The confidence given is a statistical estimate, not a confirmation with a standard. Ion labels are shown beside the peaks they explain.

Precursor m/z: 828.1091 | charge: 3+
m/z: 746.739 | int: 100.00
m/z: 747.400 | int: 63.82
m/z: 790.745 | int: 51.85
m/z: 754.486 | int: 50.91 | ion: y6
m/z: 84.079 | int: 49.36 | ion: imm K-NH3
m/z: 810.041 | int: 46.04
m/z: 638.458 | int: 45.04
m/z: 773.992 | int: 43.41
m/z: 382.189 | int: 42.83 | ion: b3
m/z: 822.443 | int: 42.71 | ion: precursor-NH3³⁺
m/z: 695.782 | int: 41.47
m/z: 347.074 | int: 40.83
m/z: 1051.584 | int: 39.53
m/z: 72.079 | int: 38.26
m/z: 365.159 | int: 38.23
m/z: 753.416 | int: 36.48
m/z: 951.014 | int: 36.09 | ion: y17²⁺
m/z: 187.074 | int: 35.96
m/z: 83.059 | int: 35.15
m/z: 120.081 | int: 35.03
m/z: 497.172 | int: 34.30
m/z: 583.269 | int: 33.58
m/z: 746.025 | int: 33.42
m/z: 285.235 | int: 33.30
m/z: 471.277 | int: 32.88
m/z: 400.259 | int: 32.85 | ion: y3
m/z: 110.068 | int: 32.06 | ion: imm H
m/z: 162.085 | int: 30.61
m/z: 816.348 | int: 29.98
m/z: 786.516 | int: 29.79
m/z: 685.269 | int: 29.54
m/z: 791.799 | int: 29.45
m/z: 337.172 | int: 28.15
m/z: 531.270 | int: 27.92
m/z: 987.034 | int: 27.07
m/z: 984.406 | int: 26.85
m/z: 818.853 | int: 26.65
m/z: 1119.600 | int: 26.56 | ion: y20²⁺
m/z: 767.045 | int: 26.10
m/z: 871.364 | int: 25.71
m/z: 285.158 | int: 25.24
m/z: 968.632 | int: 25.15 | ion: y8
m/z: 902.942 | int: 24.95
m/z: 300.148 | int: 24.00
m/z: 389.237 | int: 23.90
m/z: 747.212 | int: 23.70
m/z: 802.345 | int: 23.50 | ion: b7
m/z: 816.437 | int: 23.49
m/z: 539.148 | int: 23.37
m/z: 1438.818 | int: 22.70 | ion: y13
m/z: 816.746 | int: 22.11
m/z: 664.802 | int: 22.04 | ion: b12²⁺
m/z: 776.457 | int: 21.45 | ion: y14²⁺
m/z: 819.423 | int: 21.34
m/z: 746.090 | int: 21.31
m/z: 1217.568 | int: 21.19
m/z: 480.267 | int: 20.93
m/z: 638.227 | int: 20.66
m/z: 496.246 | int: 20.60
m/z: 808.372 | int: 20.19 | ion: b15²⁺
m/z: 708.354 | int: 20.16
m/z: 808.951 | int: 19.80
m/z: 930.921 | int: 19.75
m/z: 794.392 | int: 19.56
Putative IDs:
- LMHEAGYEIGNLDATLILQRPK (fairly high)
Elemental formula: C110H180N30O33S
Error: +0.2 ppm
Intensity explained: 22%
Bond coverage: 11 of 21
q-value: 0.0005
Stretches of unproven order: L1-M2, E4-A5, G6-Y7, G10-L12, D13-A14, I17-Q19, R20-K22

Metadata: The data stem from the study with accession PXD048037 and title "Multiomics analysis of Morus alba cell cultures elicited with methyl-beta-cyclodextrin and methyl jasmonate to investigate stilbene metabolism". In terms of species, the sample is from Morus alba. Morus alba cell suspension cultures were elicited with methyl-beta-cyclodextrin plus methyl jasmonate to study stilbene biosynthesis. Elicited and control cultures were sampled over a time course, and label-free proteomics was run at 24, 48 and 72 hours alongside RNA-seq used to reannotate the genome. The sample: material: suspension culture cells; extract: total protein, phenol extraction, tryptic digest. Proteins were subjected to digestion with trypsin. The fragmentation method was CID, and the measurements were made on 6550 iFunnel Q-TOF LC/MS.